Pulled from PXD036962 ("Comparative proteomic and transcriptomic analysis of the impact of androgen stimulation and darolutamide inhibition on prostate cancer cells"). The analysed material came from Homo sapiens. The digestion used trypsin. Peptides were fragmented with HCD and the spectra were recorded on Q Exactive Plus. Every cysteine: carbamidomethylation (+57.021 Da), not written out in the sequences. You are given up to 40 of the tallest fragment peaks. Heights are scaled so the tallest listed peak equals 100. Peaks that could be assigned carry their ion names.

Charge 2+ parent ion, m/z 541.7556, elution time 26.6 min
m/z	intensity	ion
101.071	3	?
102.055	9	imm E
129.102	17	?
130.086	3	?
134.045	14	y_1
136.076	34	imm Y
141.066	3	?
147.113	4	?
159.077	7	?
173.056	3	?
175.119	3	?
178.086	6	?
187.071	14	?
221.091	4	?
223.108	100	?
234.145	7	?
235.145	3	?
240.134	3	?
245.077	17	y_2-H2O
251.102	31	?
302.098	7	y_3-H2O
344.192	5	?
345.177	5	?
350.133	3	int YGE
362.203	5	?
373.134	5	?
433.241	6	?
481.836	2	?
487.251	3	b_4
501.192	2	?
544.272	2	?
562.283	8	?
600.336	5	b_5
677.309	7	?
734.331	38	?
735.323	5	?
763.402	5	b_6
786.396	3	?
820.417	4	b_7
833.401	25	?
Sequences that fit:
1) KKN(deam)DIYGED (0.95)
Monoisotopic mass: 1081.4928 Da
Mass error: +3.6 ppm
Explained intensity: 23%
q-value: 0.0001
Source protein: Rab GDP dissociation inhibitor beta (GDI2, P50395)